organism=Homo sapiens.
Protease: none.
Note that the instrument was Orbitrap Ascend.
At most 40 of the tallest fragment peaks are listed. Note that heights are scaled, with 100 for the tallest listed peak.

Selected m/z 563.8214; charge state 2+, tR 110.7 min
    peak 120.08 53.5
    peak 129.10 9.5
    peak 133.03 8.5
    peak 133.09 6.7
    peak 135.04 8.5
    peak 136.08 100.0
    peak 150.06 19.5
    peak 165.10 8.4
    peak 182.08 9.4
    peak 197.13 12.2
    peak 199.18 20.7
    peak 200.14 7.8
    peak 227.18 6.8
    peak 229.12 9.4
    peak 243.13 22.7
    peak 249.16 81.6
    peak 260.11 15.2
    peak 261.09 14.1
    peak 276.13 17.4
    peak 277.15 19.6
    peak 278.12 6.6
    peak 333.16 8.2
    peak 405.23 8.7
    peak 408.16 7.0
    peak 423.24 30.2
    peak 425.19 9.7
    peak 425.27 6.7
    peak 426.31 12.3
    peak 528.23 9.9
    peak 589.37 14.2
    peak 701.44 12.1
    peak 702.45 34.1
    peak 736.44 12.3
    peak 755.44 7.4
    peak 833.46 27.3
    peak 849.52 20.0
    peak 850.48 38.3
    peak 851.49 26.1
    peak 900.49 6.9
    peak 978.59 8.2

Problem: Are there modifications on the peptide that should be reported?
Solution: Negative.

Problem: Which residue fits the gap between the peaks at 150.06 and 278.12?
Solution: The separation is 128.06, consistent with glutamine (Q) at residue mass 128.06.

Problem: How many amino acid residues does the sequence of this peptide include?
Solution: 9 residues.

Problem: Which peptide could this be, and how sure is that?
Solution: YLAKLIFQM
Confidence: almost certain, 99%

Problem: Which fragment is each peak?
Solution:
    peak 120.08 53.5 [imm(F)]
    peak 129.10 9.5 [n/a]
    peak 133.03 8.5 [n/a]
    peak 133.09 6.7 [n/a]
    peak 135.04 8.5 [n/a]
    peak 136.08 100.0 [imm(Y)]
    peak 150.06 19.5 [y1]
    peak 165.10 8.4 [n/a]
    peak 182.08 9.4 [n/a]
    peak 197.13 12.2 [n/a]
    peak 199.18 20.7 [int(LI-CO)]
    peak 200.14 7.8 [int(AK)]
    peak 227.18 6.8 [int(LI)]
    peak 229.12 9.4 [n/a]
    peak 243.13 22.7 [n/a]
    peak 249.16 81.6 [a2]
    peak 260.11 15.2 [y2-H2O]
    peak 261.09 14.1 [y2-NH3]
    peak 276.13 17.4 [int(FQ)]
    peak 277.15 19.6 [b2]
    peak 278.12 6.6 [y2]
    peak 333.16 8.2 [n/a]
    peak 405.23 8.7 [n/a]
    peak 408.16 7.0 [y3-NH3]
    peak 423.24 30.2 [n/a]
    peak 425.19 9.7 [y3]
    peak 425.27 6.7 [b7^2+]
    peak 426.31 12.3 [int(LAKL)]
    peak 528.23 9.9 [n/a]
    peak 589.37 14.2 [b5]
    peak 701.44 12.1 [n/a]
    peak 702.45 34.1 [b6]
    peak 736.44 12.3 [n/a]
    peak 755.44 7.4 [n/a]
    peak 833.46 27.3 [y7-NH3]
    peak 849.52 20.0 [b7]
    peak 850.48 38.3 [y7]
    peak 851.49 26.1 [n/a]
    peak 900.49 6.9 [n/a]
    peak 978.59 8.2 [n/a]

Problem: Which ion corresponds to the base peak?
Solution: The peak at m/z 136.08 is imm(Y): the immonium ion of tyrosine.

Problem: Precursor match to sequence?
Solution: A theoretical m/z of 563.8201 puts the error at +2.3 ppm.

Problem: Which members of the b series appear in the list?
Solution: b2, b5, b6 and b7.